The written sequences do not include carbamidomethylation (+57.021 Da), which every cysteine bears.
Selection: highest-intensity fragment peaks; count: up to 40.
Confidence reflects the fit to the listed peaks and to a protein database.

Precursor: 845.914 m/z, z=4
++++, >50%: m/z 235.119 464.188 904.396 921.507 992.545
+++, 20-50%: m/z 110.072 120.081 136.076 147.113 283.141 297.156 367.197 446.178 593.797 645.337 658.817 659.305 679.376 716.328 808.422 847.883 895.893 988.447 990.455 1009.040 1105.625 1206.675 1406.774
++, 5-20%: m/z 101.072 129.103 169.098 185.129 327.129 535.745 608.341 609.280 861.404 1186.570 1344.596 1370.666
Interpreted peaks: 147.113 (y1 +K); 367.197 (y3 +GY); 608.341 (y5 +LQ); 679.376 (y6 +A); 808.422 (y7 +E); 921.507 (y8 +L); 992.545 (y9 +A); 1105.625 (y10 +L); 1206.675 (y11 +T); 235.119 (b2 +HP); 464.188 (b5 +GGD); 535.745 (b10²⁺); 609.280 (b11²⁺ +F); 658.817 (b12²⁺ +V); 716.328 (b13²⁺ +D); 904.396 (b16²⁺ +FDN); 988.447 (b18²⁺ +PA); 659.305 (b18³⁺); 129.103 (y1-H2O); 446.178 (b5-H2O); 895.893 (b16-NH3²⁺); 169.098 (PA internal); 185.129 (LA internal); 283.141 (NPA internal); 297.156 (PAQ internal); 327.129 (DNP internal); 101.072 (imm Q); 110.072 (imm H); 120.081 (imm F); 136.076 (imm Y)
Putative peptide: HPGGDPHVLCFVDFDNPAQATLALEALQGYK
ID confidence: confident, 99%
Close rivals: none
Cleavages seen: 17 of 30
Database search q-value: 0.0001
Order not shown by the fragments: H1-P2, G3-D5, P6-C10, F14-N16, P17-A18, Q19-A20, L27-Q28, G29-Y30

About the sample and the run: The protein sample was treated with trypsin for digestion. Instrument of acquisition: Q Exactive.